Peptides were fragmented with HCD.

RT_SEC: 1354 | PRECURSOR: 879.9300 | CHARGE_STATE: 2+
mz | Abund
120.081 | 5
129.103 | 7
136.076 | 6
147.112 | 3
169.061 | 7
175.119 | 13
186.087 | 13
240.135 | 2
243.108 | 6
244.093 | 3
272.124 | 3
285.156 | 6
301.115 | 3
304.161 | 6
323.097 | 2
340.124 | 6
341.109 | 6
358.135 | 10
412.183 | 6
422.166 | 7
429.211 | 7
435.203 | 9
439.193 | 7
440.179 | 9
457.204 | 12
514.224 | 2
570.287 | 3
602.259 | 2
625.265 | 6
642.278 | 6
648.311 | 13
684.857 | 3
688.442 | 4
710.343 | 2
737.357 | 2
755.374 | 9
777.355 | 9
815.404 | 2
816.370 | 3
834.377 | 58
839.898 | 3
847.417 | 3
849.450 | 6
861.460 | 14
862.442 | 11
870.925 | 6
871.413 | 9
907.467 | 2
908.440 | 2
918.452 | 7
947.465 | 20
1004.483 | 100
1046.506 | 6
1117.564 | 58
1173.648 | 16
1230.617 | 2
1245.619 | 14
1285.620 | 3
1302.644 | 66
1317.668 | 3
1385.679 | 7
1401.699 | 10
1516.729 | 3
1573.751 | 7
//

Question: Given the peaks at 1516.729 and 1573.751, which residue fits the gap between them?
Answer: Gap of 57.022 observed, consistent with residue mass 57.021 for glycine (G).

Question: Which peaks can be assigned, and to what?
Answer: {"175.12": "y1", "304.16": "y2", "435.20": "y3", "648.31": "y5", "777.36": "y6", "834.38": "y7", "947.47": "y8", "1004.48": "y9", "1117.56": "y10", "1245.62": "y11", "1302.64": "y12", "1401.70": "y13", "1516.73": "y14", "1573.75": "y15", "186.09": "b2", "243.11": "b3", "358.14": "b4", "457.20": "b5", "514.22": "b6", "642.28": "b7", "755.37": "b8", "816.37": "y7-H2O", "1285.62": "y12-NH3", "169.06": "b2-NH3", "340.12": "b4-H2O", "341.11": "b4-NH3", "439.19": "b5-H2O", "440.18": "b5-NH3", "737.36": "b8-H2O", "907.47": "b10-H2O", "908.44": "b10-NH3", "429.21": "a5", "870.93": "precursor-H2O(2+)", "871.41": "precursor-NH3(2+)", "244.09": "internal-EN", "272.12": "internal-GDV", "285.16": "internal-VGQ", "301.12": "internal-QGD"}

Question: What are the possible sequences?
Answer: GQGDVGQLGLGENVMER, high, 99%

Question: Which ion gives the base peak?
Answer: Assignment for m/z 1004.483: y9, i.e. the last 9 residues (GLGENVMER), charge 1+.

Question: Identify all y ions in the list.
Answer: y1, y2, y3, y5, y6, y7, y8, y9, y10, y11, y12, y13, y14 and y15.

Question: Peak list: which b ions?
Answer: b2, b3, b4, b5, b6, b7 and b8.

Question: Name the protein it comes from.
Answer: Regulator of chromosome condensation (RCC1, P18754), residues 41 to 57.